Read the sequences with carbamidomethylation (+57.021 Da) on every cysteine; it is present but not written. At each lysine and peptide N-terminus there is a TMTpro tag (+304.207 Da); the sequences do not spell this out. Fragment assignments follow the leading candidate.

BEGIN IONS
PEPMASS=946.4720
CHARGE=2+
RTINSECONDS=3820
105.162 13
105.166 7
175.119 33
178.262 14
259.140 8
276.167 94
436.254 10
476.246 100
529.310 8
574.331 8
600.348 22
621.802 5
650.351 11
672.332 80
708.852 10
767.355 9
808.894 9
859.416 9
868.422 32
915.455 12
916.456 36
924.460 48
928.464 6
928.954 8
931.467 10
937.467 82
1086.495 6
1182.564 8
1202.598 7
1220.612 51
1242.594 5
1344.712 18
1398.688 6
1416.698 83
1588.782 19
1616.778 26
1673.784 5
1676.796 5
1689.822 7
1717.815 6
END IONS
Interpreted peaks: 175.119 y(1) +R, 276.167 y(2) +T, 476.246 y(4) +AE, 1220.612 y(11), 436.254 b(1) +M, 672.332 b(3) +VD(na), 1416.698 b(10), 1616.778 b(12) +AE, 1717.815 b(13) +T, 259.140 y(2)-NH3, 1202.598 y(11)-H2O, 1398.688 b(10)-H2O, 1588.782 a(12), 1689.822 a(13), 937.467 precursor-H2O++
Putative peptide: MVDSLQTSLDAETR + a sodium ion in place of a proton (+21.982 Da) (site open)
Probability: 40%
Other possibilities: none found

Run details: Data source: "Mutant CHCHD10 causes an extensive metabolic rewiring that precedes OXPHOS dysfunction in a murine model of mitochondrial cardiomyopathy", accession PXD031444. Taxon: Mus musculus. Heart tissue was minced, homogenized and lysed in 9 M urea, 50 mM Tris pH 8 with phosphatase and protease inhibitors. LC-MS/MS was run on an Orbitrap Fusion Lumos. Recorded for this sample: material: heart. Proteolysis: trypsin. Note that the data were acquired on Orbitrap Fusion Lumos with HCD fragmentation.